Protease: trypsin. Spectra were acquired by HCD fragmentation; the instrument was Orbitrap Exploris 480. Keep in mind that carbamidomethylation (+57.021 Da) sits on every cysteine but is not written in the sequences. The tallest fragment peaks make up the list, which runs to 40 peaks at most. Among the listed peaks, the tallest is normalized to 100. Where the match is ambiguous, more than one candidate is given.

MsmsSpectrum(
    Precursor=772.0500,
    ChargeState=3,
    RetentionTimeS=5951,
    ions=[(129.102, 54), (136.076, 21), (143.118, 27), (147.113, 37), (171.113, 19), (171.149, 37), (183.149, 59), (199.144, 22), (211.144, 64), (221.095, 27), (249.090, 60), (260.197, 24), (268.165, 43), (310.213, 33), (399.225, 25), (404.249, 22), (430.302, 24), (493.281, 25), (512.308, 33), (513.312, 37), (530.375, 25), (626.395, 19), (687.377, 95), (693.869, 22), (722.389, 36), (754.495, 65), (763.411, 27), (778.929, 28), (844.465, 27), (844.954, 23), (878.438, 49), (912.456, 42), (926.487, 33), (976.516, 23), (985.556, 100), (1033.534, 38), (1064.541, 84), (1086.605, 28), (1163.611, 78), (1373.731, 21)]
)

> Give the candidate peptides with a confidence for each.
M(+15.99)TNTYMLGGDKTPEEIIASVK, probability 99%

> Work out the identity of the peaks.
985.556 is y9+ | 249.090 is b2+ | 129.102 is y1-H2O+ | 1033.534 is y19++ | 147.113 is y1+ | 722.389 is y14++ | 1086.605 is y10+ | 778.929 is y15++ | 221.095 is a2+ | 493.281 is y9++ | 976.516 is y18++ | 404.249 is y4+ | 693.869 is y13++ | 136.076 is imm. Y
Probably co-isolated: GIPIVSVNMTSANLK, 2+, precursor 772.43. Ions: 171.113 is b2+ | 260.197 is y2+ | 268.165 is b3+ | 878.438 is y8+ | 1064.541 is y10+ | 1163.611 is y11+